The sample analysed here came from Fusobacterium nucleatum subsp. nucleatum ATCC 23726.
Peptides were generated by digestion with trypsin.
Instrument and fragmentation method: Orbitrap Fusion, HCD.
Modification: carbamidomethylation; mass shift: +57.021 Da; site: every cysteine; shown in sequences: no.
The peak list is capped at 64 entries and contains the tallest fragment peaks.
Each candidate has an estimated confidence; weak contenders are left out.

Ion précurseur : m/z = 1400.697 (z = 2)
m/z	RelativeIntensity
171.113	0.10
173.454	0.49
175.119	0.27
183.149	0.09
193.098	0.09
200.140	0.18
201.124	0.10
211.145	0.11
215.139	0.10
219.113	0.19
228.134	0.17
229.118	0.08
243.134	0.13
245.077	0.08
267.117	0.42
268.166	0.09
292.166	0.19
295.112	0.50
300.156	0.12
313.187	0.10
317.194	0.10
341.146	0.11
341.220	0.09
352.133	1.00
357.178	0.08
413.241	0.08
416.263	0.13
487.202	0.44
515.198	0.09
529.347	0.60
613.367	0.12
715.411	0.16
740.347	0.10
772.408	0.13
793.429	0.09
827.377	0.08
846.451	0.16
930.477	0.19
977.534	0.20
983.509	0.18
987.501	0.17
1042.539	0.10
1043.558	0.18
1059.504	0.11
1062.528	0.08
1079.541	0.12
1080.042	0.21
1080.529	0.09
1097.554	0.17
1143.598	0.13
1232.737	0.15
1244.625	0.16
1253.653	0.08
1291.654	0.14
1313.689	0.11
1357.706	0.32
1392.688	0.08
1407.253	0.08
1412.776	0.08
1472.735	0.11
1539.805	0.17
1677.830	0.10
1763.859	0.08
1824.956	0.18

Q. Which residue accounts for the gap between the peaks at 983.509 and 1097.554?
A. For a gap of 114.045, the match is asparagine (N), with residue mass 114.043.

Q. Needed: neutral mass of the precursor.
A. It is 2799.379 Da, since (m/z − 1.00728) × 2 gives that value.

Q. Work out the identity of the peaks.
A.
m/z 175.119: y1 +R
m/z 317.194: y3 +AA
m/z 416.263: y4 +V
m/z 529.347: y5 +I
m/z 715.411: y7 +AD
m/z 846.451: y8 +M
m/z 983.509: y9 +H
m/z 1097.554: y10 +N
m/z 1244.625: y11 +F
m/z 1357.706: y12 +L
m/z 1472.735: y13 +D
m/z 1763.859: y16 +SGF
m/z 987.501: y18++ +PL
m/z 1079.541: y20++ +PS
m/z 1143.598: y21++ +K
m/z 295.112: b2 +YM
m/z 352.133: b3 +G
m/z 515.198: b4 +Y
m/z 740.347: b6 +KP
m/z 827.377: b7 +S
m/z 1080.529: y10-NH3
m/z 267.117: a2
m/z 487.202: a4
m/z 171.113: int VA
m/z 183.149: int PL-CO
m/z 201.124: int LS
m/z 211.145: int PL
m/z 229.118: int DL
m/z 292.166: int YK
m/z 300.156: int ADI
m/z 313.187: int KPS
m/z 1080.042: y20++ 13C

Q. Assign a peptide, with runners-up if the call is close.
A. YMGYKPSPLSGFDLFNHMADIVAAR
Assignment confidence: fairly high

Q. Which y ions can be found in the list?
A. y1, y3, y4, y5, y7, y8, y9, y10, y11, y12, y13, y16, y18, y20 and y21.